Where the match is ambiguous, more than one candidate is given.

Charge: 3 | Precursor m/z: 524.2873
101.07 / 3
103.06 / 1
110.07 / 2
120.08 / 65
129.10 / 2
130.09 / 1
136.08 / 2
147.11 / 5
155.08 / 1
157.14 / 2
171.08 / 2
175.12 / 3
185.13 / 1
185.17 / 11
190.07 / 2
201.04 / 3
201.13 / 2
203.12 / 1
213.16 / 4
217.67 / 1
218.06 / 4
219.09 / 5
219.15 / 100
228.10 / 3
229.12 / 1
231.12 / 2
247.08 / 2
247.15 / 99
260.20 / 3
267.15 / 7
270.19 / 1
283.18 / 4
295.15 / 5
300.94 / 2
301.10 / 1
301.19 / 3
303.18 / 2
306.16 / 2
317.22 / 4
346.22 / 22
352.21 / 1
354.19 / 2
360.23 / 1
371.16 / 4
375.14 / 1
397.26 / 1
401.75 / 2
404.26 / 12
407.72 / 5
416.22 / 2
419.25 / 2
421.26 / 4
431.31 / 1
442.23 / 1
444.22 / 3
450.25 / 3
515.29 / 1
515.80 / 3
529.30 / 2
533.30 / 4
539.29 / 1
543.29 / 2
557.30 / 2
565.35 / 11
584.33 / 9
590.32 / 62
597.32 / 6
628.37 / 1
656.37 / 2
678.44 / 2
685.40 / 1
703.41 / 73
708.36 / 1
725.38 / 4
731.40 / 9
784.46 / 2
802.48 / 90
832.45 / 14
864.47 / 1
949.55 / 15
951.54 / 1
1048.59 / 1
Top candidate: FFVEPGTDIPAHIK
Posterior probability: 90%
PTMs: none
Molecular formula: C75H111N17O20
Monoisotopic mass: 1569.8191 Da
Precursor error: +13.3 ppm
Explained intensity: 15%
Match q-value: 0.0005
Source protein: DNA-directed RNA polymerase subunit beta' (rpoC, A0A2R7ZTM7)
Position in protein: 594-607
Species: Carnobacterium divergens
Order not shown by the fragments: V3-E4, G6-D8, P10-A11
Peak identities: {"imm H": 110.07, "imm F": 120.08, "y1-H2O": 129.10, "y1-NH3": 130.09, "y1": 147.11, "y2": 260.20, "a2": 267.15, "y5^2": 283.18, "b2": 295.15, "y3": 397.26, "y10-H2O^2": 515.80, "y5": 565.35, "y6": 678.44, "y9": 951.54, "y10": 1048.59}
Likely co-fragmented peptide: VFVIGESGLK, 2+, precursor 524.81. Ions: b2 247.15, y3 317.22, b3 346.22, y4 404.26, y5 533.30, y6 590.32, y7 703.41, y8 802.48, y9 949.55

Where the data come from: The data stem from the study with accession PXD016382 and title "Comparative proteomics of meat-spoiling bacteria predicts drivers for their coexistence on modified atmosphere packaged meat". Sample conditions: material: bacterial cells; medium: meat simulation medium; time: exponential growth phase. Proteins were digested with trypsin. How were the spectra acquired? On Q Exactive HF-X, using HCD.